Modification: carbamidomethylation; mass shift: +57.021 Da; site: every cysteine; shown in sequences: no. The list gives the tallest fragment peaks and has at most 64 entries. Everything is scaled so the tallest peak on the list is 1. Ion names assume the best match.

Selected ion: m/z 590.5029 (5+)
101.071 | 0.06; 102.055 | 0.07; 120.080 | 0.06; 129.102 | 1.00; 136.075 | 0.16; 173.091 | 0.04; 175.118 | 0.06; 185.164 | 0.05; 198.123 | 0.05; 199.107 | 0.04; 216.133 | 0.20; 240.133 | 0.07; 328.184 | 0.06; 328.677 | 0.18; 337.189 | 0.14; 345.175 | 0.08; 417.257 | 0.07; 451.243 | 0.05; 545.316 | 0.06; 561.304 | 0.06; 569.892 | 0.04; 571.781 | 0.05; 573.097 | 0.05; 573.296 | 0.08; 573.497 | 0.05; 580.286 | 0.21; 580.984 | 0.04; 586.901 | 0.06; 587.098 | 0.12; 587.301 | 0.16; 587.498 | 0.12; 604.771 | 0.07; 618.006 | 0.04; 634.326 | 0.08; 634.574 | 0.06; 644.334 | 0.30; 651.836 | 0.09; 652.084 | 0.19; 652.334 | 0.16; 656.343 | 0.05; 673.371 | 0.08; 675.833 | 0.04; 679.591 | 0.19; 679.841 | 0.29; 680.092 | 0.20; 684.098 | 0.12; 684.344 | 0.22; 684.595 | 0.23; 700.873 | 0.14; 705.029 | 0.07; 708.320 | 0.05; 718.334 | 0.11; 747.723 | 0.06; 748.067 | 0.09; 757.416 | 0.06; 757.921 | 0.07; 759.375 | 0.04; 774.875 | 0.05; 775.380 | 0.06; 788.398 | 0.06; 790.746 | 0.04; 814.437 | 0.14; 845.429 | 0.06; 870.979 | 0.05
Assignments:
* 175.118 = y(1)+ +R
* 417.257 = y(3)+ +NK
* 545.316 = y(4)+ +Q
* 673.371 = y(5)+ +Q
* 337.189 = y(5)++
* 788.398 = y(6)+ +D
* 451.243 = y(7)++ +L
* 580.286 = y(9)++ +EE
* 644.334 = y(10)++ +K
* 700.873 = y(11)++ +L
* 757.416 = y(12)++ +L
* 814.437 = y(13)++ +N
* 870.979 = y(14)++ +I
* 580.984 = y(14)+++
* 705.029 = y(17)+++ +DEQ
* 747.723 = y(18)+++ +K
* 790.746 = y(19)+++ +E
* 573.097 = y(23)^5
* 216.133 = b(2)+ +SK
* 345.175 = b(3)+ +E
* 173.091 = b(3)++
* 708.320 = b(6)+ +AYE
* 604.771 = b(10)++
* 718.334 = b(12)++ +IN
* 774.875 = b(13)++ +L
* 759.375 = b(19)+++
* 656.343 = y(5)-NH3+
* 328.677 = y(5)-NH3++
* 198.123 = b(2)-H2O+
* 199.107 = b(2)-NH3+
* 586.901 = p-H2O^5
* 587.098 = p-NH3^5
* 101.071 = imm. Q
* 102.055 = imm. E
* 136.075 = imm. Y
* 573.296 = y(23)^5 isotope
* 573.497 = y(23)^5 2nd isotope
* 587.301 = p-NH3^5 isotope
* 587.498 = p-NH3^5 2nd isotope
* 757.921 = y(12)++ isotope
* 775.380 = b(13)++ isotope
Suggested sequence: SKEAYEKDEQINLLKEELDQQNKR
How sure: 99%
Other contenders: none
Mods: none
Chemical formula: C125H206N36O46
Calculated mass: 2947.4887 Da
Mass error: -3.6 ppm
Intensity explained: 52%
Bonds covered: 18 of 23
From protein: Golgin subfamily A member 4 (GOLGA4, Q13439)
Protein positions: 1471-1494
Species: Homo sapiens
Stretches of unproven order: A4-Y5, D8-Q10, N22-K23

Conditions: The sample analysed here came from Homo sapiens. Protease for the digest: trypsin. Fragmentation mode: HCD.